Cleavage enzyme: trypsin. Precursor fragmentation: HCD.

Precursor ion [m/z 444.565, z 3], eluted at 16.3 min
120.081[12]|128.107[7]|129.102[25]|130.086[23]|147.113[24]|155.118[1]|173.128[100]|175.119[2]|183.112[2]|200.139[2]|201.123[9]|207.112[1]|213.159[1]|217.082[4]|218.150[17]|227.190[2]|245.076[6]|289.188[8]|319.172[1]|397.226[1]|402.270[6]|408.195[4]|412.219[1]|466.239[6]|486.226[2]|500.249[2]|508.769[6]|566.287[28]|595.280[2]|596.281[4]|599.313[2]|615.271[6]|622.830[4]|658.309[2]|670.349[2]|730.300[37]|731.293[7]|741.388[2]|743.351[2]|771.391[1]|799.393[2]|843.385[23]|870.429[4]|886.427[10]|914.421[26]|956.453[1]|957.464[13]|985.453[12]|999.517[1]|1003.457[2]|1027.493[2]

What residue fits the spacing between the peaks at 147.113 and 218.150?
The gap is 71.037, which matches alanine (A), residue mass 71.037.

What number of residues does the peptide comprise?
Residues: 12.

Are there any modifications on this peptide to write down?
No modifications to list.

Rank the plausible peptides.
1) SLDEVRDDIAAK [very high]

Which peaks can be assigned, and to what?
129.102 = y1-H2O, 130.086 = y1-NH3, 147.113 = y1, 173.128 = a2, 183.112 = b2-H2O, 200.139 = y2-H2O, 201.123 = b2, 217.082 = int DE-CO, 218.150 = y2, 245.076 = int DE, 289.188 = y3, 402.270 = y4, 408.195 = b7(2+), 500.249 = int DEVR, 508.769 = y9(2+), 566.287 = y10(2+), 622.830 = y11(2+), 771.391 = y7-NH3, 999.517 = y9-NH3

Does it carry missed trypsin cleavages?
It contains 1, located after R6.

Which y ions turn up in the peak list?
y1, y2, y3, y4, y9, y10 and y11.